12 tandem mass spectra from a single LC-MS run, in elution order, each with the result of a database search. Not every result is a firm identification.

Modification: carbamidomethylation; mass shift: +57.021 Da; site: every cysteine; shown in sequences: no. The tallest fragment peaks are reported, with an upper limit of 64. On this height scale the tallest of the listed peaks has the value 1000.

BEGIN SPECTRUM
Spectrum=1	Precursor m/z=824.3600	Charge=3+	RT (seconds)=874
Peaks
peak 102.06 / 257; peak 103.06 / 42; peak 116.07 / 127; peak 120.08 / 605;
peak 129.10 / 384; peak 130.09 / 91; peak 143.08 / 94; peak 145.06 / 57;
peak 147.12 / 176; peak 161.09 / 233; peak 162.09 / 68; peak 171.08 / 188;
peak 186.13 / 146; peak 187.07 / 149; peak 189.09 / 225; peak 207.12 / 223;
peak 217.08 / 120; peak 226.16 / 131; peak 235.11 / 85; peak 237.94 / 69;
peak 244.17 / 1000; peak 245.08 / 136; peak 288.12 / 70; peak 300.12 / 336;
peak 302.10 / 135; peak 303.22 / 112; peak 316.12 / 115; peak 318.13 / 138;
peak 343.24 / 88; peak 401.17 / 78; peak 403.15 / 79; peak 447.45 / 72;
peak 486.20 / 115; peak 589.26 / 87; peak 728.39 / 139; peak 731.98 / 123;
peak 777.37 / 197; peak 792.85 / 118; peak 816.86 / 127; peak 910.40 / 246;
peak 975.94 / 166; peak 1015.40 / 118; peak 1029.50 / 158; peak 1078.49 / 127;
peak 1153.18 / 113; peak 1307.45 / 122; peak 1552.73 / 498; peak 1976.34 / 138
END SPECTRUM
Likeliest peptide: TSEADEGVVGKS[+79.9663]SDGEDEQQVPK
Confidence: 45%
Other candidates: TSEADEGVVGKSS[+79.9663]DGEDEQQVPK - 40%
Protein's organism: Mus musculus
Ion assignments, taking the likeliest candidate: Imm-E at 102.06, y1-18 at 129.10, y1-17 at 130.09, y1 at 147.12, a2 at 161.09, b2-18 at 171.08, b2 at 189.09, y2-18 at 226.16, y2 at 244.17, int. SEA at 288.12, b3-18 at 300.12, int. DEG at 302.10, int. EAD at 316.12, b3 at 318.13, y3 at 343.24, int. DEGV at 401.17, int. SEAD at 403.15, b5-18 at 486.20, y6 at 728.39, y18-17^2 at 975.94, y9 at 1029.50

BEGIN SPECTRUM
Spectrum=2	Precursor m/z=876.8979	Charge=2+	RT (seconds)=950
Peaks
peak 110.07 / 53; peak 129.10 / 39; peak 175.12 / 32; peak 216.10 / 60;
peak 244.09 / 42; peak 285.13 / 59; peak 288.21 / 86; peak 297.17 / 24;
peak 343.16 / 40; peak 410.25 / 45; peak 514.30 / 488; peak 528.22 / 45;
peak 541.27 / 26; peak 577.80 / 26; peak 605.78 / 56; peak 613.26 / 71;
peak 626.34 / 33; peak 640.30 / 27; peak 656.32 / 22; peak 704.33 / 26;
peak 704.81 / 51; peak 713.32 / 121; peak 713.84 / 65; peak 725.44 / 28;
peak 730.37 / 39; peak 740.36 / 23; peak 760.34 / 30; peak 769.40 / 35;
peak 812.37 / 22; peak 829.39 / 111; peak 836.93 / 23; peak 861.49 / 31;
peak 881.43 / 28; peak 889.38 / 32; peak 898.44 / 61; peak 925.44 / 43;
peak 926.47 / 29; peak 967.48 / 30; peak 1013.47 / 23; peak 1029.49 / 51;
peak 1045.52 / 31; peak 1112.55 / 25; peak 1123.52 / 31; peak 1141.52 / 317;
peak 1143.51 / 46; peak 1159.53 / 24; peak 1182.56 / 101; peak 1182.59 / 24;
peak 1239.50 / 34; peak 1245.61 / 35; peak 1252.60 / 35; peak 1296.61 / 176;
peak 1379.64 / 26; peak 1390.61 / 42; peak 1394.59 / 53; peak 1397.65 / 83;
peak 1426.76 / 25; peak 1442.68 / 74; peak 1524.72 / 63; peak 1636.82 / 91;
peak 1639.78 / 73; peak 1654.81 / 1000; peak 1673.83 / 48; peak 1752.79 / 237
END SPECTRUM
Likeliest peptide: RAS[+79.9663]ISEPSDTDPELR
Confidence: 70%
Other candidates: RASIS[+79.9663]EPSDTDPELR - 25%
Protein's organism: Mus musculus
Ion assignments, taking the likeliest candidate: y1 at 175.12, y2 at 288.21, b3-98 at 297.17, b4-98 at 410.25, y4 at 514.30, b6-98 at 626.34, y6 at 730.37, b9-98 at 925.44, y9 at 1029.49, b11-98 at 1141.52, b11 at 1239.50, precursor at 1752.79

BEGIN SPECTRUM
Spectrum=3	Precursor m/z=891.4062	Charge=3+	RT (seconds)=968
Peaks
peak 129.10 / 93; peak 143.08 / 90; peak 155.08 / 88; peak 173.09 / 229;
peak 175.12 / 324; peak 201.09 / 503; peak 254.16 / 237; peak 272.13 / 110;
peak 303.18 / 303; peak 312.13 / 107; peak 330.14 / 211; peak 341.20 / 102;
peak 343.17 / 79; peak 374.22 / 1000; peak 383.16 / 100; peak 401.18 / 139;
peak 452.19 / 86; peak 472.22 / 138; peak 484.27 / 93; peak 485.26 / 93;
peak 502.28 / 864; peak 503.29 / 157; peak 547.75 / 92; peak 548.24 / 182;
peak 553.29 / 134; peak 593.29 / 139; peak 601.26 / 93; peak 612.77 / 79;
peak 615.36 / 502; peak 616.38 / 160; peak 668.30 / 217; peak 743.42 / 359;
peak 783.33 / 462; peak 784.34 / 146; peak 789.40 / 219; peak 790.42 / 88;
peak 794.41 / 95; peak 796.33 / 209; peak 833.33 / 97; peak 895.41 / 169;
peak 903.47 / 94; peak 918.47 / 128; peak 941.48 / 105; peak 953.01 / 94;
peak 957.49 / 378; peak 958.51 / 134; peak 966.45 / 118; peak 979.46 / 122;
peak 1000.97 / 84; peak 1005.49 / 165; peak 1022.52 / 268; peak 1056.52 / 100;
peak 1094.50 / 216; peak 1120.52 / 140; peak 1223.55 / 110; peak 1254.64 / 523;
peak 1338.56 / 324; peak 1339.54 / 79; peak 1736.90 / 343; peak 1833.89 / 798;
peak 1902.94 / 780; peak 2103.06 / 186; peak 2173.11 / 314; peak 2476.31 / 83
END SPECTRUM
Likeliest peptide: AEEAAEAPS[+79.9663]PAGEKPAEPAPVSEETK
Confidence: 90%
Other candidates: none close
Protein's organism: Mus musculus
Ion assignments: y1-18 at 129.10, a2 at 173.09, b2 at 201.09, b3-18 at 312.13, b3 at 330.14, int. AAEA at 343.17, b4-18 at 383.16, b4 at 401.18, b5 at 472.22, y5 at 593.29, b6 at 601.26, y7 at 789.40, y18-98^2 at 903.47, y9 at 957.49, y19^2 at 1000.97, y12 at 1254.64, y17 at 1736.90, y19-98 at 1902.94, y21-98 at 2103.06

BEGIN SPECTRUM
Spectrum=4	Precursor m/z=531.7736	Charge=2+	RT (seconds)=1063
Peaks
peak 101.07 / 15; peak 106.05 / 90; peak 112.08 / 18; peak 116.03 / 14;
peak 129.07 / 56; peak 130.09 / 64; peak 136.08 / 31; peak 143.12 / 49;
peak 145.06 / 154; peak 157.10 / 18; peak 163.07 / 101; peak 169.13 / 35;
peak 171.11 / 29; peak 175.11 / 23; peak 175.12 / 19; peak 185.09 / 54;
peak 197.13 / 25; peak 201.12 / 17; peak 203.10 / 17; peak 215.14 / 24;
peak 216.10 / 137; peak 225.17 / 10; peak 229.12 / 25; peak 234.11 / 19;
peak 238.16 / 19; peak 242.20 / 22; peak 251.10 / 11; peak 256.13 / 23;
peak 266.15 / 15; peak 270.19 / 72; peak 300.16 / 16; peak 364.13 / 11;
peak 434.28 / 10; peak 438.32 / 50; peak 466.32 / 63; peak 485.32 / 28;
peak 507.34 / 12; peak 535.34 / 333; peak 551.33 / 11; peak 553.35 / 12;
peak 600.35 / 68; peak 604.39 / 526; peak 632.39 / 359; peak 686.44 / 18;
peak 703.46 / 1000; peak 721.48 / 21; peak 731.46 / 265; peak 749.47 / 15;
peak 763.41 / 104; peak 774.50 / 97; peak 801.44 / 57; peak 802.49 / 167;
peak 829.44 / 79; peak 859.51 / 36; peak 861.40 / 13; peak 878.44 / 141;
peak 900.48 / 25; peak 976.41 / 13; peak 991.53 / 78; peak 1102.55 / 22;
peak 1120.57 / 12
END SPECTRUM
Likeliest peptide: RLPVS[+79.9663]PVAGS
Confidence: 99%
Other candidates: none close
Protein's organism: Mus musculus
Ion assignments: y1 at 106.05, y2-18 at 145.06, y2 at 163.07, y3-18 at 216.10, y3 at 234.11, a2 at 242.20, b2 at 270.19, int. PVS[+79.9663] at 364.13, a4 at 438.32, b4 at 466.32, b5-98 at 535.34, b6-98 at 632.39, b7-98 at 731.46, a7 at 801.44, b8-98 at 802.49, b7 at 829.44, b9-98 at 859.51, b8 at 900.48

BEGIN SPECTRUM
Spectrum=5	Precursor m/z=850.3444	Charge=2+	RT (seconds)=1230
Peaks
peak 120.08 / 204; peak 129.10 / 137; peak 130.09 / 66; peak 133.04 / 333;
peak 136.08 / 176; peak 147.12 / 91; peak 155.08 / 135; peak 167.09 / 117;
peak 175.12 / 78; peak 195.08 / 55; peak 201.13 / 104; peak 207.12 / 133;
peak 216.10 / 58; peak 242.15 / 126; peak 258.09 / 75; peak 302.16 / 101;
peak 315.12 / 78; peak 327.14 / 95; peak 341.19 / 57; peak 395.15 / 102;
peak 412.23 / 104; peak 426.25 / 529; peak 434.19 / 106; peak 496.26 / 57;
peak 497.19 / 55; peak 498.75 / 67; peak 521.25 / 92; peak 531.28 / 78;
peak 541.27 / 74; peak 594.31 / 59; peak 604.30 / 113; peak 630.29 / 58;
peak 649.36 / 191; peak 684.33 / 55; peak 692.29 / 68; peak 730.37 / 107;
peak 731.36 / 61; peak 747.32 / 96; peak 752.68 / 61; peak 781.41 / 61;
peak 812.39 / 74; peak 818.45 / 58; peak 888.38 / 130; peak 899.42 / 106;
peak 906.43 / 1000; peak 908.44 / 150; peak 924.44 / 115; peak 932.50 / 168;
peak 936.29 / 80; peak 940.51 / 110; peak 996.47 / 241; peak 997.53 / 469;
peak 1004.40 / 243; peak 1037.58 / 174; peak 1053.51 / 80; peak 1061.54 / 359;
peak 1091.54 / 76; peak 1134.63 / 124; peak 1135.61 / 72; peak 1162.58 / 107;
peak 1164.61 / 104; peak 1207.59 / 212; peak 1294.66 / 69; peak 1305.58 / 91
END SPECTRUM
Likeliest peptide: SFCPGFPCPGS[+79.9663]PGPR
Confidence: 90%
Other candidates: none close
Ion assignments: Imm-F at 120.08, Imm-C(cam) at 133.04, y1 at 175.12, a2 at 207.12, int. CPG at 315.12, b3 at 395.15, y4 at 426.25, y12-98^2 at 604.30, y7-98 at 649.36, y7 at 747.32, y9-98 at 906.43, y9 at 1004.40, y10-98 at 1053.51, y12-98 at 1207.59, y12 at 1305.58

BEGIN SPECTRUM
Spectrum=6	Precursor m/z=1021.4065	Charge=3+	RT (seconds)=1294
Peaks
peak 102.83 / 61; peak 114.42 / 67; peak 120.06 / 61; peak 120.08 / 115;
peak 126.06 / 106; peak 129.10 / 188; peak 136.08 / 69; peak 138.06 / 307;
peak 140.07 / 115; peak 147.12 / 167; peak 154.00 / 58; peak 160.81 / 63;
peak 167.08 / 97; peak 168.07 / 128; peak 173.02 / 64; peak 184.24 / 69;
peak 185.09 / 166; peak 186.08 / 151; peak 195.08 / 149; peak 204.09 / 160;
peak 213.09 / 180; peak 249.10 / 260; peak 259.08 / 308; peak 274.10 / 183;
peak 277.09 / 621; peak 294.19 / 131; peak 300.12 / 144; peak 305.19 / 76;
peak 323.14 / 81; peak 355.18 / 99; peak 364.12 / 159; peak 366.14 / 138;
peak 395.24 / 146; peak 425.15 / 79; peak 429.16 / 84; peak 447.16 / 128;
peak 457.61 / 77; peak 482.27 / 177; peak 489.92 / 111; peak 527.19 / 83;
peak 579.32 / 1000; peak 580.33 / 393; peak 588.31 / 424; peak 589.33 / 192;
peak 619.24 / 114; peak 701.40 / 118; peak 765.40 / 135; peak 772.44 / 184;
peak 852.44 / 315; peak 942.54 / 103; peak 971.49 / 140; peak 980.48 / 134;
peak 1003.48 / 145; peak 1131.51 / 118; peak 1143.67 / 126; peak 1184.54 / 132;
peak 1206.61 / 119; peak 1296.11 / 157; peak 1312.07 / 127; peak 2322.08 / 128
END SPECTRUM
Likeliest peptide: M[+15.9949]ESTEENEDRLATS[+79.9663]S[+79.9663]PEQSWPSTFK
Confidence: 55%
Other candidates: M[+15.9949]ESTEENEDRLAT[+79.9663]SS[+79.9663]PEQSWPSTFK - 25%; M[+15.9949]ESTEENEDRLAT[+79.9663]S[+79.9663]SPEQSWPSTFK - 5%
Protein's organism: Mus musculus
Ion assignments, taking the likeliest candidate: Imm-F at 120.08, y1-18 at 129.10, y1 at 147.12, b2-64 at 213.09, a2 at 249.10, b2-18 at 259.08, b2 at 277.09, y2 at 294.19, b3-64 at 300.12, b3 at 364.12, y3 at 395.24, b4-18 at 447.16, y4 at 482.27, y5 at 579.32, b10^2 at 619.24, y6 at 765.40, y7 at 852.44, y8 at 980.48, y10 at 1206.61

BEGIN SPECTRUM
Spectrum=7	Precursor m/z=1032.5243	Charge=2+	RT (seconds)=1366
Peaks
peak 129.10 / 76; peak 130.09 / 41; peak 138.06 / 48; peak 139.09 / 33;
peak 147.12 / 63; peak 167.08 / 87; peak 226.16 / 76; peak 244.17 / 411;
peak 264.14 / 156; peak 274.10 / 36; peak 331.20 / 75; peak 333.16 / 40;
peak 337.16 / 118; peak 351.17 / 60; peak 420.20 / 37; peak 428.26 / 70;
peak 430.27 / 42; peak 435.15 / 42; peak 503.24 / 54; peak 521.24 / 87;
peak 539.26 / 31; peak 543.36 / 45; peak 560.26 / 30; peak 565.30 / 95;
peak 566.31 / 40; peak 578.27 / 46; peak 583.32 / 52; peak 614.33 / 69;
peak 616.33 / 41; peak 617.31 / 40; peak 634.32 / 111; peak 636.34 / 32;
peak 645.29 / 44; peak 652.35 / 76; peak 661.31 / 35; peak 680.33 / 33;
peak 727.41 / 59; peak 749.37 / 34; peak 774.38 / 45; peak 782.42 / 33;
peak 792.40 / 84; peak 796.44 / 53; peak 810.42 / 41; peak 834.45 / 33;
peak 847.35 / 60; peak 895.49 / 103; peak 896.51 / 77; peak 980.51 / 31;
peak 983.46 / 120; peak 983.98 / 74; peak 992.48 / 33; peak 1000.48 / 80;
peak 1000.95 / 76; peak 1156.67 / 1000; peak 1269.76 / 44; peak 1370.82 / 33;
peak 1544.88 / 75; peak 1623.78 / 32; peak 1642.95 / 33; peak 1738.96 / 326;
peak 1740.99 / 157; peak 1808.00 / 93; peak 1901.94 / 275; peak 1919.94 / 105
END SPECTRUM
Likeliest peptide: ASS[+79.9663]PPSSTIPSTSLQLSVPK
Confidence: 80%
Other candidates: AS[+79.9663]SPPSSTIPSTSLQLSVPK - 10%
Protein's organism: Mus musculus
Ion assignments, taking the likeliest candidate: y1-18 at 129.10, y1-17 at 130.09, y1 at 147.12, y2-18 at 226.16, y2 at 244.17, y4 at 430.27, y5 at 543.36, b9-98 at 810.42, y11 at 1156.67, y12 at 1269.76, y13 at 1370.82, y15 at 1544.88, y17 at 1738.96, y18-98 at 1808.00

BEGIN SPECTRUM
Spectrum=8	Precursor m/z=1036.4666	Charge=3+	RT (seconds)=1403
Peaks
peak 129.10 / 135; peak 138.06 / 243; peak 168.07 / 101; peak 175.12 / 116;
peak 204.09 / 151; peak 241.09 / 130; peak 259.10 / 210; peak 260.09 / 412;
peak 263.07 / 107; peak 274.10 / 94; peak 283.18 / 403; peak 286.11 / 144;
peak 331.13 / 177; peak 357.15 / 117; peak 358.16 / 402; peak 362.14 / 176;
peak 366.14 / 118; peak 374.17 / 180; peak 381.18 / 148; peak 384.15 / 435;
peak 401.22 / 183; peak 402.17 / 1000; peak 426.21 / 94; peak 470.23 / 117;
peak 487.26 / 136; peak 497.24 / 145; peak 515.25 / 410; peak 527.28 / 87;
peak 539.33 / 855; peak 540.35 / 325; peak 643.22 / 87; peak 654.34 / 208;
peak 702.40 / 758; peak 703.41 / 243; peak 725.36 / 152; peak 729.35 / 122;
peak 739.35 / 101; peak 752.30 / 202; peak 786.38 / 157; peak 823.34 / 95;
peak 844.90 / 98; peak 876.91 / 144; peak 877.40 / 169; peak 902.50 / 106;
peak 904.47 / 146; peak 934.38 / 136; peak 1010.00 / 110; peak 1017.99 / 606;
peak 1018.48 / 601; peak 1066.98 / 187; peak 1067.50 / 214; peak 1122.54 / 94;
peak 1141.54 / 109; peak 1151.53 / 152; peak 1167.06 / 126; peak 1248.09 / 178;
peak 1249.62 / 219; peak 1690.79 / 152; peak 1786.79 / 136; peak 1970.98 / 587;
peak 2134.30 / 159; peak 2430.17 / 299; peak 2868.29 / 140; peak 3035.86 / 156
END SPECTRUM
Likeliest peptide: SGDAAIVDM[+15.9949]VPGKPM[+15.9949]CVES[+79.9663]FSDYPPLGR
Confidence: 90%
Other candidates: none close
Protein's organism: Mus musculus
Ion assignments: y1 at 175.12, b3 at 260.09, int. PGK at 283.18, b4 at 331.13, int. VDM[+15.9949] at 362.14, a5 at 374.17, b5-18 at 384.15, b5 at 402.17, b6-18 at 497.24, b6 at 515.25, y5 at 539.33, y6 at 702.40, b8 at 729.35, y15-98^2 at 876.91, y8 at 904.47, y18-98^2 at 1017.99, y18^2 at 1066.98, y19-98^2 at 1067.50, y22-98^2 at 1248.09, y11-98 at 1249.62

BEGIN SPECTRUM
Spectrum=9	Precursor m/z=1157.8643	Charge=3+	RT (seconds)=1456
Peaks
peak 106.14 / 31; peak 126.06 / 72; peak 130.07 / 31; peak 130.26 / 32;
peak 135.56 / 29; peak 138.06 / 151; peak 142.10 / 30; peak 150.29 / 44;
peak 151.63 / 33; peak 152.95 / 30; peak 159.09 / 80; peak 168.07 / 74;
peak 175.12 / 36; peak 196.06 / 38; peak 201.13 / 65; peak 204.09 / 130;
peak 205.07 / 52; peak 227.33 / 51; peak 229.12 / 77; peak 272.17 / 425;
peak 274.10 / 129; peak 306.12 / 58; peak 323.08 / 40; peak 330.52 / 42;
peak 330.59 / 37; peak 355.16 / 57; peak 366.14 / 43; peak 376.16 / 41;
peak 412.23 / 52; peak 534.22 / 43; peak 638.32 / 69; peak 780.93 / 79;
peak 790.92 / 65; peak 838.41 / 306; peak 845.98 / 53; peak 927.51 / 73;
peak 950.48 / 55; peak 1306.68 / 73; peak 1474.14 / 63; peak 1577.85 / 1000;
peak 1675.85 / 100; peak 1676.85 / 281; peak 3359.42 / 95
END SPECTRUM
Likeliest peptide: VEM[+15.9949]GTSSQNDVDMSWIPQETLNQINKAS[+79.9663]PR
Confidence: 90%
Other candidates: none close
Protein's organism: Mus musculus
Ion assignments: Imm-W at 159.09, y1 at 175.12, a2 at 201.13, int. M[+15.9949]G at 205.07, b2 at 229.12, y2 at 272.17, int. M[+15.9949]GT at 306.12, int. PQE at 355.16, b3 at 376.16, y4-98 at 412.23, b5 at 534.22, y5 at 638.32, y14^2 at 838.41, y15-98^2 at 845.98, y14-98 at 1577.85, y14 at 1675.85

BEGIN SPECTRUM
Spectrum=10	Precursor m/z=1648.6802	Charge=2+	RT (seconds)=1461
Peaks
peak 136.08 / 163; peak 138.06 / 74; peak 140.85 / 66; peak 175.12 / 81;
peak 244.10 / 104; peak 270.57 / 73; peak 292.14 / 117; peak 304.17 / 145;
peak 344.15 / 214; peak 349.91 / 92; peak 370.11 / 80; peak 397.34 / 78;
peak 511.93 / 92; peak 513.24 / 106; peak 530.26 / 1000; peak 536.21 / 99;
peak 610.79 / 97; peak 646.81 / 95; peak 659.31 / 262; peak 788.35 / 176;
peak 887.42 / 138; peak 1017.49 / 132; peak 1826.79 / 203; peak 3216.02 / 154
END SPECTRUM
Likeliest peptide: YQDEVFGGFVTEPQEES[+79.9663]EEEVEEPEER
Confidence: 90%
Other candidates: none close
Protein's organism: Mus musculus
Ion assignments: Imm-Y at 136.08, y1 at 175.12, int. QD at 244.10, b2 at 292.14, y2 at 304.17, int. DEV at 344.15, y4-17 at 513.24, y4 at 530.26, b4 at 536.21, y5 at 659.31, y6 at 788.35, y7 at 887.42, y15-98 at 1826.79

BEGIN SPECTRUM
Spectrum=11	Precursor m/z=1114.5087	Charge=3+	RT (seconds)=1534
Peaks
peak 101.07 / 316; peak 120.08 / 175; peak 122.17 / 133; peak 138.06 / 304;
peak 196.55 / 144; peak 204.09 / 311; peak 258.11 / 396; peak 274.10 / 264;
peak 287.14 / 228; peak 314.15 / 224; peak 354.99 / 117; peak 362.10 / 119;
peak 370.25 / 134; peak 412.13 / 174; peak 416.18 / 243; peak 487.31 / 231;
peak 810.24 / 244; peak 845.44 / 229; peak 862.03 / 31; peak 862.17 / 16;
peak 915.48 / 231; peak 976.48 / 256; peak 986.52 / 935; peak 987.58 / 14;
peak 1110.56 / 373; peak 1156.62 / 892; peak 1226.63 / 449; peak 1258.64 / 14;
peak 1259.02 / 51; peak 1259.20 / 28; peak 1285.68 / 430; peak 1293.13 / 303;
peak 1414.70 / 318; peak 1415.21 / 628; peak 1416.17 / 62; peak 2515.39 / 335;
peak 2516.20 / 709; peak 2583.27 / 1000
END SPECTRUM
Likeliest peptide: ASQEPFS[+79.9663]PAEDVM[+15.9949]ETDLLEGLAANQDRPSK
Confidence: 50%
Other candidates: ASQEPFSPAEDVM[+15.9949]ET[+79.9663]DLLEGLAANQDRPSK - 10%
Ion assignments, taking the likeliest candidate: Imm-Q at 101.07, Imm-F at 120.08, b3 at 287.14, int. PFS[+79.9663] at 412.13, b4 at 416.18, y4 at 487.31, y8 at 915.48, y9 at 986.52, y11 at 1156.62, y12 at 1285.68, y26-98^2 at 1414.70, y26-98^2+i at 1415.21

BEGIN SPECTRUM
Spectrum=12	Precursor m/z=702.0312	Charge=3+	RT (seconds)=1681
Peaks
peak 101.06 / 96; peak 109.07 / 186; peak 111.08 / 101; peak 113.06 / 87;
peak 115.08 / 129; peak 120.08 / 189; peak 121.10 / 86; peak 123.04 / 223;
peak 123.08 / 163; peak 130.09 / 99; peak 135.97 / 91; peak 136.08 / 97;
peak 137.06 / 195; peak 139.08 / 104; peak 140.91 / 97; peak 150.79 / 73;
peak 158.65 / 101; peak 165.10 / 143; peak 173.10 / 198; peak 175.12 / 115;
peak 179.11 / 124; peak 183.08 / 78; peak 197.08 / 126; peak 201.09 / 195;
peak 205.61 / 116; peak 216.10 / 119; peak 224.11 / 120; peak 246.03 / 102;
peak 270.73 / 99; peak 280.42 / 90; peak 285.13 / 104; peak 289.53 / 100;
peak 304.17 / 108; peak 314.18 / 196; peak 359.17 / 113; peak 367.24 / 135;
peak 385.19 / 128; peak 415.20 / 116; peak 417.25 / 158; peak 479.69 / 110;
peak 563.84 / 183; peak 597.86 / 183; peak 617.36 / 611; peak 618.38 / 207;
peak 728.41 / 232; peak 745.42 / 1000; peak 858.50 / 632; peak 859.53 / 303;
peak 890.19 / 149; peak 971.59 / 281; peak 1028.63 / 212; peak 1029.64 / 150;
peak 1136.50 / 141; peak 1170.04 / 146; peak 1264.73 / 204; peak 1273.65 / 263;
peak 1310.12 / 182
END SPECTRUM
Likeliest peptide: EALVSQPSS[+79.9663]PGLLQSLLER
Confidence: 90%
Other candidates: EALVSQPS[+79.9663]SPGLLQSLLER - 5%
Protein's organism: Mus musculus
Ion assignments, taking the likeliest candidate: a2 at 173.10, y1 at 175.12, b2-18 at 183.08, b2 at 201.09, y2 at 304.17, b3 at 314.18, y3 at 417.25, y11-98^2 at 597.86, y5 at 617.36, y6-17 at 728.41, y6 at 745.42, y7 at 858.50, y8 at 971.59, y9 at 1028.63

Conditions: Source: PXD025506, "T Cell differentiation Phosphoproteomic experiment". Species sampled: Mus musculus. Digestion protease: trypsin. Acquired on Q Exactive HF.